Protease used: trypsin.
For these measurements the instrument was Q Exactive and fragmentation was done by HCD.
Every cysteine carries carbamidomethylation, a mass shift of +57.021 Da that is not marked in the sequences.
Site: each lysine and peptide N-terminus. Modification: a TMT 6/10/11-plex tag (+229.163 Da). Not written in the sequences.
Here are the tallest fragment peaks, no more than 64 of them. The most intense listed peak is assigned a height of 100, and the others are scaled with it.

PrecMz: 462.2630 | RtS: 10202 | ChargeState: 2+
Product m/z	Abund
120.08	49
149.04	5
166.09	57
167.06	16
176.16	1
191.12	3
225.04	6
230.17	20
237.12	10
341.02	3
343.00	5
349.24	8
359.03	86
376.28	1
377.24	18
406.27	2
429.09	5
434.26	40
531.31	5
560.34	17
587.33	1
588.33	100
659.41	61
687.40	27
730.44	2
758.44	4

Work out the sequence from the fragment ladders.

With m/z 462.2630 and charge 2+, the precursor has a neutral mass of 922.511 Da.

b ladder as read from the N-terminus, with a proton (1.007) as the base:
b1 377.24: +376.23 = F with the terminal +229.16
b2 434.26: +57.02 = G
b3 531.31: +97.05 = P
b4 588.33: +57.02 = G
b5 687.40: +99.07 = V
b6 758.44: +71.04 = A
Gap from the last b ion to MH+ - H2O: 147.07 = F

Peptide matched to the spectrum: FGPGVAF, computed mass 922.512 Da.

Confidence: near certain
Peak assignments: y1 at 166.09, y2 at 237.12, b1 at 377.24, b2 at 434.26, b3 at 531.31, b4 at 588.33, b5 at 687.40, b6 at 758.44, a1 at 349.24, a2 at 406.27, a4 at 560.34, a5 at 659.41, a6 at 730.44, imm F at 120.08, intact tag at 230.17